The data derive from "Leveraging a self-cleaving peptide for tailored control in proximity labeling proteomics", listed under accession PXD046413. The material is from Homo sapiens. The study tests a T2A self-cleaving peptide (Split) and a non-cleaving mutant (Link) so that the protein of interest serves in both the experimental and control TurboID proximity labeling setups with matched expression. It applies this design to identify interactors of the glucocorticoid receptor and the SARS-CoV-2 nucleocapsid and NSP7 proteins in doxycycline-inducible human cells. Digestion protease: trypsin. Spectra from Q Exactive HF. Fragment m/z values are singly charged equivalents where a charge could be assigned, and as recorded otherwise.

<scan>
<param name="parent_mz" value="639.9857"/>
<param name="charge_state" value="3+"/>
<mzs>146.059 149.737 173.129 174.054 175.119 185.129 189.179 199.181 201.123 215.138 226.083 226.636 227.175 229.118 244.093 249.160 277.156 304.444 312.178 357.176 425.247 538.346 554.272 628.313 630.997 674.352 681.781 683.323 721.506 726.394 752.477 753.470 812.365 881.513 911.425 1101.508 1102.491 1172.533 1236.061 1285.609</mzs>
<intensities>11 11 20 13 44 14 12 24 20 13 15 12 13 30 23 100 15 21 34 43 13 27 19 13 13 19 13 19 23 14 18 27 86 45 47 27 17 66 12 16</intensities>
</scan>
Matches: {"YLQDLLAW[Trp->Kynurenin]VEENQHR": 0.90}
Modifications: oxidation to kynurenine on W8
Theoretical neutral mass: 1916.9381 Da
Precursor mass error: -1.5 ppm
Bonds covered: 10 of 14
From protein: Plectin (PLEC, Q15149)
Residues: 661-675
Stretches of unproven order: Y1-L2, Q3-L5, N12-Q13
Fragment annotation: 175.119 -> y1 | 185.129 -> internal-LA | 199.181 -> internal-LL-CO | 201.123 -> internal-DL-CO | 227.175 -> internal-LL | 229.118 -> internal-DL | 244.093 -> internal-QD | 249.160 -> a2 | 277.156 -> b2 | 312.178 -> y2 | 357.176 -> internal-LQD | 554.272 -> y4 | 683.323 -> y5 | 812.365 -> y6 | 911.425 -> y7 | 1101.508 -> y8 | 1172.533 -> y9 | 1285.609 -> y10